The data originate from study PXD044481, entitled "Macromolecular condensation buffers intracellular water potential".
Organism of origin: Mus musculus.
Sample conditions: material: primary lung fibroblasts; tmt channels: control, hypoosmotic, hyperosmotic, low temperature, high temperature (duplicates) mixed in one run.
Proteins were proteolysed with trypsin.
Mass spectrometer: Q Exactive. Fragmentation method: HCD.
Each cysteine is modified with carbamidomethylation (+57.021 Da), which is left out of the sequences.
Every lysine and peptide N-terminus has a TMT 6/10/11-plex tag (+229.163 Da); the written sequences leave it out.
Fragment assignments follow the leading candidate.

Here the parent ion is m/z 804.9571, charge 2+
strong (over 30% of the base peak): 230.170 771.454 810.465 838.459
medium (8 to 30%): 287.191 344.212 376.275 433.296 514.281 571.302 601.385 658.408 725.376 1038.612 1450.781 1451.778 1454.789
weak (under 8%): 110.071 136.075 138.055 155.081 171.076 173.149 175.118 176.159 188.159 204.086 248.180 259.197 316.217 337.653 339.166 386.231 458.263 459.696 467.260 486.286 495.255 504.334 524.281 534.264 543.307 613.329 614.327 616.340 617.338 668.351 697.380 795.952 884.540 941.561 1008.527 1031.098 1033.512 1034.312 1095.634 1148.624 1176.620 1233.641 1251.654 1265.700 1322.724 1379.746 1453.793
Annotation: y1 +K (376.275), y2 +G (433.296), y3 +A (504.334), y4 +P (601.385), y5 +G (658.408), y6 +P[Oxidation] (771.454), y7 +L (884.540), y8 +G (941.561), y9 +P (1038.612), y10 +G (1095.634), y12 +P[Oxidation]G (1265.700), y13 +G (1322.724), b1 +G (287.191), b2 +G (344.212), b4 +P[Oxidation]G (514.281), b5 +G (571.302), b6 +P (668.351), b7 +G (725.376), b8 +L (838.459), b10 +P[Oxidation]G (1008.527), b12 +PA (1176.620), b13 +G (1233.641), a1 (259.197), a2 (316.217), a4 (486.286), a5 (543.307), a7 (697.380), a8 (810.465), a12 (1148.624), precursor-H2O++ (795.952), internal GP (155.081), internal GP[Oxidation] (171.076), internal P[Oxidation]GPA (339.166), internal P[Oxidation]GGPGL (495.255), tag ion (230.170)
Proposed peptides:
- GGP[Oxidation]GGPGLP[Oxidation]GPAGK	moderate, 75%